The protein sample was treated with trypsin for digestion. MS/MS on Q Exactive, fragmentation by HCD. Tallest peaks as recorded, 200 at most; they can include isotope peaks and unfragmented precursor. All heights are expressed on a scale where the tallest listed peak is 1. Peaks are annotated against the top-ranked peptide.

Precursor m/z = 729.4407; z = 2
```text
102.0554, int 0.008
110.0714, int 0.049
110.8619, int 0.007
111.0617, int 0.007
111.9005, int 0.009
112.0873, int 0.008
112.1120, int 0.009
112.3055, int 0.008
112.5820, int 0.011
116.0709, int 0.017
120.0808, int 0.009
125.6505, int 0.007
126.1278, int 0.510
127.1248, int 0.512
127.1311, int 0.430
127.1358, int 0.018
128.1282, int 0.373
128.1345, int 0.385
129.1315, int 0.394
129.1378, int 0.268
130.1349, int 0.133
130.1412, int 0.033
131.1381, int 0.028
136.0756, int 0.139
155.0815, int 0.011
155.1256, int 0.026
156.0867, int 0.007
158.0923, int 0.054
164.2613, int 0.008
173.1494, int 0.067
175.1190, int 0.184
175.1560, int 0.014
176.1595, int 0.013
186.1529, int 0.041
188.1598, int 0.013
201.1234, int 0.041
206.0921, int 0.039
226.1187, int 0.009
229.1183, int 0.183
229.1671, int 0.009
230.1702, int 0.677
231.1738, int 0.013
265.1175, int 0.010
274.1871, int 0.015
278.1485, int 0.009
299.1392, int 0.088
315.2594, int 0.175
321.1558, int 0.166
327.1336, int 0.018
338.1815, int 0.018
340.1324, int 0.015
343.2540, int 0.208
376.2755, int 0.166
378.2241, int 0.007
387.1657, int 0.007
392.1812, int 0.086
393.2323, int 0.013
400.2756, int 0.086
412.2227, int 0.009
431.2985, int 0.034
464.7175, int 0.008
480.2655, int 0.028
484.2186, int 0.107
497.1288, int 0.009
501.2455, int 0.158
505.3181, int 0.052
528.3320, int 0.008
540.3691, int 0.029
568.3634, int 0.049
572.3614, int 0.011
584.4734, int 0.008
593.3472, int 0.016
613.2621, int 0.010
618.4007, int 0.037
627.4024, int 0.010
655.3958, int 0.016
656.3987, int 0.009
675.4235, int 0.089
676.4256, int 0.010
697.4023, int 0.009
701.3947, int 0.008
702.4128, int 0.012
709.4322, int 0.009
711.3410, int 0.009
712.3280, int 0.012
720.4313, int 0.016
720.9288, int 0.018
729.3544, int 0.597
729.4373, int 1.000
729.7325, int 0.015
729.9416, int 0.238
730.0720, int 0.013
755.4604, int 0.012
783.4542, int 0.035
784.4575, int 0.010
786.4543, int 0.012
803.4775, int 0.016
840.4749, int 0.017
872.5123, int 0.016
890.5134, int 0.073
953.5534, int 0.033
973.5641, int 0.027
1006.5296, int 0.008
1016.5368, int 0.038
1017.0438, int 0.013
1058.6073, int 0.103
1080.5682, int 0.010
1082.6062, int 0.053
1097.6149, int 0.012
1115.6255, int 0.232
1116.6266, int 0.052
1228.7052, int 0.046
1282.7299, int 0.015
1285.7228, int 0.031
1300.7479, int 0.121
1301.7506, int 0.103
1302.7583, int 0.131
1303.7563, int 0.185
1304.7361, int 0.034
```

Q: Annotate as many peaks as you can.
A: 376.2755 y1; 505.3181 y2; 618.4007 y3; 675.4235 y4; 803.4775 y5; 890.5134 y6; 1058.6073 y8; 1115.6255 y9; 343.2540 b1; 400.2756 b2; 568.3634 b4; 655.3958 b5; 783.4542 b6; 840.4749 b7; 953.5534 b8; 1082.6062 b9; 786.4543 y5-17; 872.5123 y6-18; 1097.6149 y9-18; 315.2594 a1; 540.3691 a4; 627.4024 a5; 755.4604 a6; 720.4313 precursor-18^2; 720.9288 precursor-17^2; 729.4373 precursor^2; 226.1187 internal-GPA; 230.1702 intact tag; 126.1278 tag reporter; 127.1248 tag reporter; 127.1311 tag reporter; 127.1358 tag reporter; 128.1282 tag reporter; 128.1345 tag reporter; 129.1315 tag reporter; 129.1378 tag reporter; 130.1349 tag reporter; 130.1412 tag reporter; 131.1381 tag reporter; 231.1738 intact tag 13C; 656.3987 b5 13C; 676.4256 y4 13C; 729.9416 precursor^2 13C; 784.4575 b6 13C; 1116.6266 y9 13C

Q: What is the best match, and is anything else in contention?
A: [TMT6plex]-IGPASQGLQ[Deamidated]K[TMT6plex], probability 0.99

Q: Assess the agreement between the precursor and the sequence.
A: Theoretical m/z = 729.4400, thus error = +0.9 ppm.